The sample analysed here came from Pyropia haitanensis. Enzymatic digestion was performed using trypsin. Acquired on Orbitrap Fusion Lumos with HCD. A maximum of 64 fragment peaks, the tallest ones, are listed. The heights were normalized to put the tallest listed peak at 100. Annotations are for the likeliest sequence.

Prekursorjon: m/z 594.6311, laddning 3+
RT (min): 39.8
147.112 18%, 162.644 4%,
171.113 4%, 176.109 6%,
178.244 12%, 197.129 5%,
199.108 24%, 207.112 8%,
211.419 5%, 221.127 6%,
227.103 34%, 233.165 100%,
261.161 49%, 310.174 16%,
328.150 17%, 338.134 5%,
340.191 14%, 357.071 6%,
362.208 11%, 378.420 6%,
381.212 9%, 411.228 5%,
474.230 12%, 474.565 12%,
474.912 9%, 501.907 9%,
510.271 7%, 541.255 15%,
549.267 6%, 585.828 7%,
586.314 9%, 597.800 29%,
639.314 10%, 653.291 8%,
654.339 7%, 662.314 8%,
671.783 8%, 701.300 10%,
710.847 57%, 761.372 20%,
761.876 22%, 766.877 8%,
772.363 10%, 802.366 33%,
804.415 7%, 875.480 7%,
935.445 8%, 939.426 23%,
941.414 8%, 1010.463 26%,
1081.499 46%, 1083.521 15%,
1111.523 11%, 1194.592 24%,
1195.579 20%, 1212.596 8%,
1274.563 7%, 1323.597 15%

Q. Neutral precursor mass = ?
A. By the relation M = (m/z − 1.00728) × 3, M is 1780.871 Da.

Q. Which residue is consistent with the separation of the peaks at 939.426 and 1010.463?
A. The match is alanine (A): gap 71.037, residue mass 71.037.

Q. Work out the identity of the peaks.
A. 147.112 (y1), 310.174 (y2), 381.212 (y3), 802.366 (y6), 939.426 (y7), 1010.463 (y8), 1081.499 (y9), 541.255 (y9^2+), 1194.592 (y10), 597.800 (y10^2+), 1323.597 (y11), 662.314 (y11^2+), 710.847 (y12^2+), 474.230 (y12^3+), 761.372 (y13^2+), 261.161 (b2), 362.208 (b3), 233.165 (a2), 171.113 (internal-TP-CO), 199.108 (internal-TP), 227.103 (internal-PE), 328.150 (internal-TPE), 411.228 (internal-PEIA), 474.565 (y12^3+ 13C), 761.876 (y13^2+ 13C)

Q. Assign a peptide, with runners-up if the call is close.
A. LFTPEIAAHYEEAYK (confident)